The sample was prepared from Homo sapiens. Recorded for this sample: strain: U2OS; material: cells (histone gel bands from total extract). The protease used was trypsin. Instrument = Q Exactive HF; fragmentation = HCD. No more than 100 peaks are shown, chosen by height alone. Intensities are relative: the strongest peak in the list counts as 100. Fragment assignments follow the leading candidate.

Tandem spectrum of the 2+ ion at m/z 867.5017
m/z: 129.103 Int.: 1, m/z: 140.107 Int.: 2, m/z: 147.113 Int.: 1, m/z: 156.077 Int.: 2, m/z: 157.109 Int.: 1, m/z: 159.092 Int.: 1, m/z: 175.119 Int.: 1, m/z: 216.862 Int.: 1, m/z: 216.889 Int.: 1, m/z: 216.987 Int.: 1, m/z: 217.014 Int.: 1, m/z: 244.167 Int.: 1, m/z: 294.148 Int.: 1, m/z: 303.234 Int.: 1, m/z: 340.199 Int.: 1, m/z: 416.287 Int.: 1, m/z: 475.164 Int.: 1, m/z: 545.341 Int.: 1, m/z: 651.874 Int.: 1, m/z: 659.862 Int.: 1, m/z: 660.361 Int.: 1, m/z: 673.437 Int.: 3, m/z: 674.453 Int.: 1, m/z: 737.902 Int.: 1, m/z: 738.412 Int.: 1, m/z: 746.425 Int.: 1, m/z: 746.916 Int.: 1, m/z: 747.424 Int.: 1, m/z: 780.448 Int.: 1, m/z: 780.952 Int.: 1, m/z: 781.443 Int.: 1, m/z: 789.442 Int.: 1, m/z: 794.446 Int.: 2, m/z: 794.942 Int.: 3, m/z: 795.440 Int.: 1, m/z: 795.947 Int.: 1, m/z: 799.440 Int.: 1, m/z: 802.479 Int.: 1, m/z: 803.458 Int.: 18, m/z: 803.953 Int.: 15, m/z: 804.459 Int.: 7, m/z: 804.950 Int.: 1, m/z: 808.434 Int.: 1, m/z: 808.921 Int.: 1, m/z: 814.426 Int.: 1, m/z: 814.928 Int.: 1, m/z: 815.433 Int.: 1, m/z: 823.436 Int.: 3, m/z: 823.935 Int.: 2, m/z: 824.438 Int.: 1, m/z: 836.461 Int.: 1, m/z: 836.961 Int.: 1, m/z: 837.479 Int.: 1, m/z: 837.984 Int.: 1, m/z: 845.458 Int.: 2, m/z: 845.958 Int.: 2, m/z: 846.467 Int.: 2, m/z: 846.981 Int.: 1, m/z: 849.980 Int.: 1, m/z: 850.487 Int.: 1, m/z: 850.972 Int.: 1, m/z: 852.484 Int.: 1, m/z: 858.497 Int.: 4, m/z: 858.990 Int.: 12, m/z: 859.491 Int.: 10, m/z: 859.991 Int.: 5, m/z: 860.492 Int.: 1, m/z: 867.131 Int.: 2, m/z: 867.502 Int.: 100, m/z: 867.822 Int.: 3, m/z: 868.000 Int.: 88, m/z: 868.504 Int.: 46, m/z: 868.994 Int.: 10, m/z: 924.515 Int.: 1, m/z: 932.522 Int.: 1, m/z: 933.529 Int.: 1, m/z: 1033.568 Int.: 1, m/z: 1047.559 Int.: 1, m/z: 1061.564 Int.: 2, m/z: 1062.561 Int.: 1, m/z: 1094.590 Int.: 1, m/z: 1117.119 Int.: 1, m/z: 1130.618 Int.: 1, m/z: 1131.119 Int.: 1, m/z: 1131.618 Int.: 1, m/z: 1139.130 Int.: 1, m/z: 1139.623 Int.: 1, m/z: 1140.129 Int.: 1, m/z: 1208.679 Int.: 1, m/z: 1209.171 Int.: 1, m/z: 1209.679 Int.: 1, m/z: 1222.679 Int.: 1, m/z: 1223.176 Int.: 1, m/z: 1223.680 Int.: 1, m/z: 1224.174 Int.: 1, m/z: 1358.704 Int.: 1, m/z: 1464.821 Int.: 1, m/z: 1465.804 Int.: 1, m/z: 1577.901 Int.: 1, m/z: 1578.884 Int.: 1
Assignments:
  147.113 y1 +K
  416.287 y4 +GVL
  673.437 y6 +TR
  802.479 y7 +E
  1094.590 y9 +YE
  1464.821 y13
  1577.901 y14 +I
  789.442 y14++
  932.522 b8
  1061.564 b9 +E
  659.862 b11++ +TR
  737.902 b13++ +GV
  794.446 b14++ +L
  129.103 y1-H2O
  651.874 y11-H2O++
  780.448 y14-H2O++
  340.199 b3-NH3
  1358.704 b12-NH3
  1033.568 a9
  858.497 precursor-H2O++
  858.990 precursor-NH3++
  867.502 precursor++
  660.361 b11++ isotope
  780.952 y14-H2O++ isotope
  794.942 b14++ isotope
  795.440 b14++ 2nd isotope
  795.947 b14++ 3rd isotope
  859.491 precursor-NH3++ isotope
  859.991 precursor-NH3++ 2nd isotope
  860.492 precursor-NH3++ 3rd isotope
  868.000 precursor++ isotope
  868.504 precursor++ 2nd isotope
  933.529 b8 isotope
  1062.561 b9 isotope
Matches:
1. RISGLIYEETRGVLK, probability 0.99
Elemental formula: C77H132N22O23
Monoisotopic mass: 1732.9836 Da
Share of listed intensity explained: 73%
Bonds covered: 8 of 14
Species: Homo sapiens
Residues whose order the peaks leave open: S3-I6, Y7-E8, T10-R11, G12-V13